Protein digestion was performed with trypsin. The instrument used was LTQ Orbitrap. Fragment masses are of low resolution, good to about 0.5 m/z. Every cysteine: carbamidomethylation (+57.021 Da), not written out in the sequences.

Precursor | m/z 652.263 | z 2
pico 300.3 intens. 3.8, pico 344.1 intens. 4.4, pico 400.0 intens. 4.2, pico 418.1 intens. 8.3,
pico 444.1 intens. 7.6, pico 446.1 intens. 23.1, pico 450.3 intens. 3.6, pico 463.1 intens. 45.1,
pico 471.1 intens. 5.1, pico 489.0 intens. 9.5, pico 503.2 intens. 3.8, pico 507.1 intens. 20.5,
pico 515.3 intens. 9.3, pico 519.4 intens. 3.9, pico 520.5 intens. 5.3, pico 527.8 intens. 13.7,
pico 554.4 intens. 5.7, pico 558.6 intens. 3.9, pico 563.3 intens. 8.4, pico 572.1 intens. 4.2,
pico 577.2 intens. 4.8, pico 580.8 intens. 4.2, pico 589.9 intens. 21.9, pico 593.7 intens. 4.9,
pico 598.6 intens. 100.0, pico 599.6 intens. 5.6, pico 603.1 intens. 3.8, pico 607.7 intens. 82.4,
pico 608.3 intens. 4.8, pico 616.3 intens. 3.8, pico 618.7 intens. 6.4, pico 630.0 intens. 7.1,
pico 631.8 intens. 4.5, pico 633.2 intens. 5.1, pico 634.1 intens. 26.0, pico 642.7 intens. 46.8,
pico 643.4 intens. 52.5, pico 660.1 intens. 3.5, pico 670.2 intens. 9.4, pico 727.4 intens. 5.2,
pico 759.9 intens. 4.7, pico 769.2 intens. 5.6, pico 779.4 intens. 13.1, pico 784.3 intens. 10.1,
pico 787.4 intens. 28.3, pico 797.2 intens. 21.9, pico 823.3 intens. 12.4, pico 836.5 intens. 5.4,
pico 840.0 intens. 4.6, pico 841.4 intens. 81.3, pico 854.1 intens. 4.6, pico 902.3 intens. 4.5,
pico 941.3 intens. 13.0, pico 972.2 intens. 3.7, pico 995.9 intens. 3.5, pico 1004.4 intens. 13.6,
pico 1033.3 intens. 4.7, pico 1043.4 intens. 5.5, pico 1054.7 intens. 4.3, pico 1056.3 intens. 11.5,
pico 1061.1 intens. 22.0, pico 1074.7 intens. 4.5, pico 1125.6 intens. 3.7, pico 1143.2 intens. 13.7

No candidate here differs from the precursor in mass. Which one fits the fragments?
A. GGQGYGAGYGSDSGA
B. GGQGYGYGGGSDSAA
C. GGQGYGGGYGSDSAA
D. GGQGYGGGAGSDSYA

Candidate C, GGQGYGGGYGSDSAA. The matched b and y ions number 7 for A, 14 for B, 18 for C and 12 for D.

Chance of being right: 99%
What each peak is:
* 446.1 = b5-NH3+
* 463.1 = b5+
* 503.2 = b6-NH3+
* 507.1 = y6+
* 577.2 = b7+
* 616.3 = b8-H2O+
* 634.1 = b8+
* 643.4 = parent-H2O++
* 670.2 = y7+
* 769.2 = a9+
* 784.3 = y9+
* 797.2 = b9+
* 823.3 = y10-H2O+
* 841.4 = y10+
* 854.1 = b10+
* 941.3 = b11+
* 1004.4 = y11+
* 1056.3 = b12+
* 1143.2 = b13+